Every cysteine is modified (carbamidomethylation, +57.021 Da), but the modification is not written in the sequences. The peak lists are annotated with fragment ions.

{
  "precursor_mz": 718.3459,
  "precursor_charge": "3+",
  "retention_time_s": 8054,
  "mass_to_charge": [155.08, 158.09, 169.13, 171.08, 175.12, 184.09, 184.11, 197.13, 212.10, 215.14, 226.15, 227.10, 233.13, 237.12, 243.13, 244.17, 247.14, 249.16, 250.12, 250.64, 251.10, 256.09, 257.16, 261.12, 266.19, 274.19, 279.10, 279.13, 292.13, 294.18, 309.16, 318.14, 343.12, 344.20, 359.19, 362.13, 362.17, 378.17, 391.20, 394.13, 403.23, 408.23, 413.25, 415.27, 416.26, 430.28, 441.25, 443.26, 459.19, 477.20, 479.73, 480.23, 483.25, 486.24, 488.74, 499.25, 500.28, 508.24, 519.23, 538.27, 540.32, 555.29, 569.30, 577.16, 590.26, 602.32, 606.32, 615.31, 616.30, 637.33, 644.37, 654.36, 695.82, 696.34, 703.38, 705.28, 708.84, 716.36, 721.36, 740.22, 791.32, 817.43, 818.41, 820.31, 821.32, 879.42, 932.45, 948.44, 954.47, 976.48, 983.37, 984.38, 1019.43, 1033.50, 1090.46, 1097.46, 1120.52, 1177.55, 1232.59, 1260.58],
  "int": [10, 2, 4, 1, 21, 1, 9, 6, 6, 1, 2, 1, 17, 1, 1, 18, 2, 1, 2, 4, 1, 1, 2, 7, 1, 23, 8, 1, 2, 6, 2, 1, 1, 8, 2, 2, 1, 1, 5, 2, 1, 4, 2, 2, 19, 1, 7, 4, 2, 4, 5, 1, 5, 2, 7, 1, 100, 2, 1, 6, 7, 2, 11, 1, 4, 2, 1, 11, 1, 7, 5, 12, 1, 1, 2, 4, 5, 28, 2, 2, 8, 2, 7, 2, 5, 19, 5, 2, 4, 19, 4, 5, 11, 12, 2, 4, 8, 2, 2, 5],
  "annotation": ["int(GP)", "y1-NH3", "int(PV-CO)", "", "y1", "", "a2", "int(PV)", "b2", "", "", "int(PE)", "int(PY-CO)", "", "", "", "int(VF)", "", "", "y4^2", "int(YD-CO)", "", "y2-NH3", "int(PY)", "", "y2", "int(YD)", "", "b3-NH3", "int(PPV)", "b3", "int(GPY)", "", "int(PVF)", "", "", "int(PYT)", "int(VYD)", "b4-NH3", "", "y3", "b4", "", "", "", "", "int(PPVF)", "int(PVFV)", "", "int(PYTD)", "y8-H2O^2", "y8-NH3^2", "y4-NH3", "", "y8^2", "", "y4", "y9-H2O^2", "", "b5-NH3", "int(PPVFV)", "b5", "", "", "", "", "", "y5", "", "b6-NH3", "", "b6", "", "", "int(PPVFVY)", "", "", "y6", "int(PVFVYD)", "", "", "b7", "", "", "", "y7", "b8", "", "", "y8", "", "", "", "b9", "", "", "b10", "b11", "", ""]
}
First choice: NPPVFVYDTSGPYTDPEVR
Conf.: 0.99
PTMs: none | Formula: C98H141N23O32 | Theoretical neutral mass: 2152.0113 Da | Mass error: +2.1 ppm | Explained intensity: 72% | Backbone bonds with an ion: 17 of 18 | Organism: Pseudomonas aeruginosa | Neutral mass: 2152.016 Da | Order taken from the database: N1-P2
Further peaks fit a co-eluting peptide: AGGVNGAQLEGVIYDDACDPK (3+, m/z 717.00): y2 at 244.17 | y3 at 359.19 | y4 at 519.23 | y5 at 590.26 | y6 at 705.28 | y7 at 820.31 | b11 at 954.47 | y8 at 983.37

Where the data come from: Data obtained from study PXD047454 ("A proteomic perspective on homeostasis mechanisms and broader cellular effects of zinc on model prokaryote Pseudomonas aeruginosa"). The sample was taken from Pseudomonas aeruginosa PAO1. Proteolysis was carried out with trypsin. The instrument was Q Exactive.